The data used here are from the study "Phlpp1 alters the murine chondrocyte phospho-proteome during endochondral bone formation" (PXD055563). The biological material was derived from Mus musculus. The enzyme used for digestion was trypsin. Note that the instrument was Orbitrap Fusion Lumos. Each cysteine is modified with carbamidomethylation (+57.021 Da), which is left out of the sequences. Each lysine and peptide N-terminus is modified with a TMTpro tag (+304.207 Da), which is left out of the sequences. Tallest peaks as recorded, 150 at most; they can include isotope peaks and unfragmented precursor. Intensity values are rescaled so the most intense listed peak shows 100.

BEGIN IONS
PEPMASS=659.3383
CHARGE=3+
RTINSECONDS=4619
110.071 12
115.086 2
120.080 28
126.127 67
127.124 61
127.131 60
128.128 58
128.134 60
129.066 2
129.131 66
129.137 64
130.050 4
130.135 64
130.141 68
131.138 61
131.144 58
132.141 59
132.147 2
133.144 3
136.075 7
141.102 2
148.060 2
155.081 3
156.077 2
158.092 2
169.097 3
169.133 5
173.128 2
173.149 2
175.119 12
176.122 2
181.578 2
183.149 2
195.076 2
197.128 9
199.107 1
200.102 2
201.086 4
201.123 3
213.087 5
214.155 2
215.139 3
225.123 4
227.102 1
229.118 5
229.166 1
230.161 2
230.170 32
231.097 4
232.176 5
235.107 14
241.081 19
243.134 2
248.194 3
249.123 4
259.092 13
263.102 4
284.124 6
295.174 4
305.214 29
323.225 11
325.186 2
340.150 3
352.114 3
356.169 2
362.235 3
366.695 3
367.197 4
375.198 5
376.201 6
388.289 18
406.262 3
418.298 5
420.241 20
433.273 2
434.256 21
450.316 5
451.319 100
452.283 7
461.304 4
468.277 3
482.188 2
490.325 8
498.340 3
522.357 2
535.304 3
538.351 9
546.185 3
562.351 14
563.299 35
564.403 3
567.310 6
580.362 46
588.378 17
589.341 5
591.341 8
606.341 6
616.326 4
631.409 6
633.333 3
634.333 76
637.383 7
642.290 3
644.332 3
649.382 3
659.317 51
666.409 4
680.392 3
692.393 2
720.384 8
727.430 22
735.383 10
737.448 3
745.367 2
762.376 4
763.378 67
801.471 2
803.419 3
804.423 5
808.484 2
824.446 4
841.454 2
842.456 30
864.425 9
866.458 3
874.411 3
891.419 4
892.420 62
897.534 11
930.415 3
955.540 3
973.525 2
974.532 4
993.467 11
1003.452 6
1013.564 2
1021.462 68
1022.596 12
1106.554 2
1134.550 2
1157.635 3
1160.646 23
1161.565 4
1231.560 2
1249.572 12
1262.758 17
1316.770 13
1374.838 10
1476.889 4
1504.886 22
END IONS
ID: EEAEEEIDFEK
Est. probability: 99%
Mods: only the fixed ones; Error: +0.6 ppm; Share of listed intensity explained: 73%; Backbone bonds with an ion: 10 of 10; Stretches of unproven order: none
Assignments:
y1 451.319
y2 580.362
y3 727.430
y4 842.456
y5 955.540
b1 434.256
b2 563.299
b3 634.333
b4 763.378
b5 892.420
b6 1021.462
b7 1134.550
b8 1249.572
y2-18 562.351
y4-18 824.446
b3-18 616.326
b4-18 745.367
b5-18 874.411
b6-18 1003.452
b8-18 1231.560
a1 406.262
a2 535.304
a3 606.341
a4 735.383
a5 864.425
a6 993.467
a7 1106.554
internal-EA 201.086
internal-ID-28 201.123
internal-EI-28 215.139
internal-EI-18 225.123
internal-ID 229.118
internal-EE-28 231.097
internal-DF-28 235.107
internal-EE-18 241.081
internal-EI 243.134
internal-EE 259.092
internal-DF 263.102
immonium F 120.080
whole tag 305.214
reporter 126.127
reporter 127.124
reporter 127.131
reporter 128.128
reporter 128.134
reporter 129.131
reporter 129.137
reporter 130.135
reporter 130.141
reporter 131.138
reporter 131.144
reporter 132.141
reporter 132.147
reporter 133.144
Apparently also in the isolation window: EKLPGELEPVQAAQSK (4+, m/z 659.89): y2 538.351, y3 666.409, y4 737.448, y5 808.484, b6 1262.758, b8 1504.886